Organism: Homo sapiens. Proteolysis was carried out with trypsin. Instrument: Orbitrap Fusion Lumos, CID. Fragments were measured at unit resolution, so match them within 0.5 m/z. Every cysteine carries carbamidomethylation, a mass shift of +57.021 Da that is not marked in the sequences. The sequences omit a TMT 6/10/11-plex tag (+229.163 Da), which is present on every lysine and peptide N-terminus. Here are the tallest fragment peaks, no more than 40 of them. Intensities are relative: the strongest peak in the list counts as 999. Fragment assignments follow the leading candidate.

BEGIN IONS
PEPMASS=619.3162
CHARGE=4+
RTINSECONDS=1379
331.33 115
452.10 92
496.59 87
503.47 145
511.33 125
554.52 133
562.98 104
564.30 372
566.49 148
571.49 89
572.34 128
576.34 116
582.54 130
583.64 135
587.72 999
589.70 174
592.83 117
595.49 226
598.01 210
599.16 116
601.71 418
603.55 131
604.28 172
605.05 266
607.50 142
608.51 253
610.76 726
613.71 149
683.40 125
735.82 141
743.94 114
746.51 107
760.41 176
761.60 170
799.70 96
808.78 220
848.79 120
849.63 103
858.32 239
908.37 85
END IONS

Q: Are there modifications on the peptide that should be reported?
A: No modification to report.

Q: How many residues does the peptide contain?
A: Residues: 20.

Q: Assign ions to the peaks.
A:
ion	m/z
y4	511.33
y6	683.40
y8	908.37
y9++	503.47
y14++	808.78
y15++	858.32
b3	564.30
b5	760.41
y13++ or b18+++	743.94

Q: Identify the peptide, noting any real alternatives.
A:
1) NGYPVVEDQHTPPQTAQHAR	confident, 99%

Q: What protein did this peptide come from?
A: LisH domain-containing protein ARMC9 (ARMC9, Q7Z3E5), residues 661 to 680.

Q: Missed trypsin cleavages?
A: No.

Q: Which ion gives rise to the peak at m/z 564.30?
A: The peak at m/z 564.30 is the ion b3, which here means the first 3 residues (NGY), charge 1+.

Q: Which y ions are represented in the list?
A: y4, y6, y8, y9, y14 and y15.